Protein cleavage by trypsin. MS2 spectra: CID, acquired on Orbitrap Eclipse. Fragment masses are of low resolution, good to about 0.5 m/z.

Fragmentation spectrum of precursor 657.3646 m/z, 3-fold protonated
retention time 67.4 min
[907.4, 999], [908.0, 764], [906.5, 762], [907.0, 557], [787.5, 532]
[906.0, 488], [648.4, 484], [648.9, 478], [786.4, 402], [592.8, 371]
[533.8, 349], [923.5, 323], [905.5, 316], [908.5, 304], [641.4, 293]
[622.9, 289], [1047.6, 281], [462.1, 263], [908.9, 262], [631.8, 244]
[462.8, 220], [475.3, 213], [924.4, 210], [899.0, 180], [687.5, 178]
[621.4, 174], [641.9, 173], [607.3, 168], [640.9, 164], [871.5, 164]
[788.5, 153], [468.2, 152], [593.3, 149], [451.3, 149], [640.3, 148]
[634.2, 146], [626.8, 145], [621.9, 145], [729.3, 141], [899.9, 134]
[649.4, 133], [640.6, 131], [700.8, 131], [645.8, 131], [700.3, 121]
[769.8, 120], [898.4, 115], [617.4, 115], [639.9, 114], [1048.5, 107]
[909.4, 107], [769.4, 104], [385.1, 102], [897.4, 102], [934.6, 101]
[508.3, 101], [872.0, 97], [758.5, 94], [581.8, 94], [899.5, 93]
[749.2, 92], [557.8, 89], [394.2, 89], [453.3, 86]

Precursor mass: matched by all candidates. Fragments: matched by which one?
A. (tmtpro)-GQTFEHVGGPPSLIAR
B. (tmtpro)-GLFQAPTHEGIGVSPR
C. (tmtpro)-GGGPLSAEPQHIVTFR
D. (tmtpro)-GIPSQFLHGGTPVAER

Candidate D: (tmtpro)-GIPSQFLHGGTPVAER. The b and y ions that match come to 1 for A, 3 for B, 1 for C and 15 for D.

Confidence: 0.99
Fragment assignments: b5 = 787.5; y8 = 786.4; y9 = 923.5; b7 = 1047.6; b2 = 475.3; y9 13C = 924.4; b9²⁺ = 621.4; b5 13C = 788.5; y7 = 729.3; b11²⁺ = 700.8; b15²⁺ = 898.4; b7 13C = 1048.5; y8-NH3 or b5-H2O = 769.4; b6 = 934.6; b12²⁺ = 749.2